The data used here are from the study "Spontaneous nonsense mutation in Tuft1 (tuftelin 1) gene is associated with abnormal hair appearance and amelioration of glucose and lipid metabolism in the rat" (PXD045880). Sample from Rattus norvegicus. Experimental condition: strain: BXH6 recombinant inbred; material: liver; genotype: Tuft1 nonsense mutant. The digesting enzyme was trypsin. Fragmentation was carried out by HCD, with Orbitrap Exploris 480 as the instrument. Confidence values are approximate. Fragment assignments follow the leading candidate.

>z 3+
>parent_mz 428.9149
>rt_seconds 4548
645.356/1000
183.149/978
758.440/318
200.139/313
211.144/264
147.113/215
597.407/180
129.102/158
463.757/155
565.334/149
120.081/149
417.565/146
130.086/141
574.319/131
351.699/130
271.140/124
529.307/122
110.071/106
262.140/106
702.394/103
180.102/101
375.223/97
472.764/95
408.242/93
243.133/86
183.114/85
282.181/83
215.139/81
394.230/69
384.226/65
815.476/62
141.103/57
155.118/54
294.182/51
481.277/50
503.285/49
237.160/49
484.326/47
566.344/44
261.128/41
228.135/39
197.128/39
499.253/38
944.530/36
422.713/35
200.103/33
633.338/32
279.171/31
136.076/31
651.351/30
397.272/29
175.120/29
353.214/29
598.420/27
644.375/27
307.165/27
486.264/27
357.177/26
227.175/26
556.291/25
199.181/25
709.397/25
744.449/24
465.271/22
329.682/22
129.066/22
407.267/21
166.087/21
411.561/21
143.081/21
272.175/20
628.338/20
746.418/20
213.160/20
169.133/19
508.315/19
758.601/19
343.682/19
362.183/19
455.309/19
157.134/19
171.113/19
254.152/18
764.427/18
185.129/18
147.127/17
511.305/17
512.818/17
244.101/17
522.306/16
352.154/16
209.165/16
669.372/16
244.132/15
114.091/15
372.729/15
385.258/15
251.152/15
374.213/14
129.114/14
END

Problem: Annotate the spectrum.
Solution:
- y1, 147.113
- y2, 294.182
- y3, 407.267
- y4, 508.315
- y5, 565.334
- y6, 702.394
- y6(2+), 351.699
- y7, 815.476
- y7(2+), 408.242
- y8, 944.530
- y8(2+), 472.764
- y9(2+), 529.307
- b2, 228.135
- y1-H2O, 129.102
- y1-NH3, 130.086
- y8-H2O(2+), 463.757
- a2, 200.139
- immonium H, 110.071
- immonium F, 120.081

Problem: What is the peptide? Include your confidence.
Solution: NLLEIHGTLFK, almost certain, 99%

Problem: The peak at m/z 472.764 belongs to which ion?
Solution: m/z 472.764 is identified as y8(2+), representing the last 8 residues (EIHGTLFK), charge 2+.

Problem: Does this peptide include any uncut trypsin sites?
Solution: No missed cleavages.

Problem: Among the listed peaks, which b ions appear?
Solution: b2.

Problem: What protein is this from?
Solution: NAD-dependent protein deacylase sirtuin-5, mitochondrial (Sirt5, Q68FX9), residues 153 to 163.